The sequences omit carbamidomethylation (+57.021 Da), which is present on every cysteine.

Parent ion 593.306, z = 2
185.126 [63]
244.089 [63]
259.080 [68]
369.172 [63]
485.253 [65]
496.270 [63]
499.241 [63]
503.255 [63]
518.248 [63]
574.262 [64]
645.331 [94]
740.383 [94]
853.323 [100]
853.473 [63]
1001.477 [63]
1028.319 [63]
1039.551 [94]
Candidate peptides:
  AIGDAIAAGLGEGA (probable)
Molecular formula: C50H84N14O19; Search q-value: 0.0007; Protein match: Multiphosphoryl transfer protein (fruB, P69812); Residues: 363-376; Precursor neutral mass: 1184.597 Da; Order taken from the database: A1-I2, G3-I6, G11-E12, G13-A14
Peaks accounted for: {"b2": 185.126, "y6": 503.255, "y8": 645.331, "b9": 740.383, "b10": 853.473, "y12": 1001.477, "b12": 1039.551}

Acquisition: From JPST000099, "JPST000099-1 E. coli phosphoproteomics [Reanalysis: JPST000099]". Species of origin: Escherichia coli. The sample: extract: phosphopeptide enrichment. The proteins were cleaved with trypsin. The instrument used was TripleTOF 5600.